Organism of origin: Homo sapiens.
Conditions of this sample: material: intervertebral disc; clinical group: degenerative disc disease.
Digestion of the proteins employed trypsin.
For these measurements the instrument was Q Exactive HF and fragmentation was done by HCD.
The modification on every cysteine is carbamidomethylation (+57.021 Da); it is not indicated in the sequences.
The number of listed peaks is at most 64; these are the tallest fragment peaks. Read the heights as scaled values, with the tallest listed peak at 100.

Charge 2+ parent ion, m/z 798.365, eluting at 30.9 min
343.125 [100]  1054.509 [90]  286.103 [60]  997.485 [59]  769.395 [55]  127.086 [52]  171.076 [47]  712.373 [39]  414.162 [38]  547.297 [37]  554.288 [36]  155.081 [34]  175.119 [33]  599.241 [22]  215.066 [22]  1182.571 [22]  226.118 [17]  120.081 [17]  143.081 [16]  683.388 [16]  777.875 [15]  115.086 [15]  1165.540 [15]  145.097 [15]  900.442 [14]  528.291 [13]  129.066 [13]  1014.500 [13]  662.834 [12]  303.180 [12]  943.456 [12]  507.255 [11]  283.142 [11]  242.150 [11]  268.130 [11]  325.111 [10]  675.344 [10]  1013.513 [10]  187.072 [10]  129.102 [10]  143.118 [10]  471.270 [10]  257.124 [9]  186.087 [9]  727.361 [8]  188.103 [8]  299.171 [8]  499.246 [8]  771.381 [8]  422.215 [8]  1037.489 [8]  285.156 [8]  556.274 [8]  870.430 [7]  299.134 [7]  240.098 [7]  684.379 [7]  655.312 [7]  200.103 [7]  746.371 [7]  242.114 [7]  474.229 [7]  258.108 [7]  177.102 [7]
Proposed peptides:
#1 (fo)-GEAGAQGPMGPSGPAGAR (prob. 0.90)
Elemental formula: C64H102N22O24S; Theoretical neutral mass: 1594.7158 Da; Share of listed intensity explained: 66%; Bonds covered: 13 of 17; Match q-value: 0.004; Organism: Homo sapiens; Neutral mass: 1594.715 Da; Residues the ladder does not order: G1-E2, P11-S12, P14-A15, G16-A17
Assignments:
343.125 [100][b4]  1054.509 [90][y12]  286.103 [60][b3]  997.485 [59][y11]  769.395 [55][y9]  127.086 [52][int GP-CO]  171.076 [47][unassigned]  712.373 [39][y8]  414.162 [38][b5]  547.297 [37][unassigned]  554.288 [36][unassigned]  155.081 [34][int GP]  175.119 [33][y1]  599.241 [22][b7]  215.066 [22][b2]  1182.571 [22][y13]  226.118 [17][int GPA]  120.081 [17][unassigned]  143.081 [16][unassigned]  683.388 [16][unassigned]  777.875 [15][unassigned]  115.086 [15][unassigned]  1165.540 [15][y13-NH3]  145.097 [15][unassigned]  900.442 [14][y10]  528.291 [13][y6]  129.066 [13][int AG]  1014.500 [13][unassigned]  662.834 [12][unassigned]  303.180 [12][y3]  943.456 [12][unassigned]  507.255 [11][unassigned]  283.142 [11][int QGP]  242.150 [11][unassigned]  268.130 [11][unassigned]  325.111 [10][b4-H2O]  675.344 [10][unassigned]  1013.513 [10][unassigned]  187.072 [10][a2]  129.102 [10][unassigned]  143.118 [10][unassigned]  471.270 [10][y5]  257.124 [9][int GAQ]  186.087 [9][int QG]  727.361 [8][unassigned]  188.103 [8][unassigned]  299.171 [8][unassigned]  499.246 [8][y11 2+]  771.381 [8][unassigned]  422.215 [8][unassigned]  1037.489 [8][y12-NH3]  285.156 [8][unassigned]  556.274 [8][unassigned]  870.430 [7][unassigned]  299.134 [7][int GPSG]  240.098 [7][unassigned]  684.379 [7][unassigned]  655.312 [7][unassigned]  200.103 [7][int AQ]  746.371 [7][unassigned]  242.114 [7][int GPS]  474.229 [7][unassigned]  258.108 [7][a3]  177.102 [7][unassigned]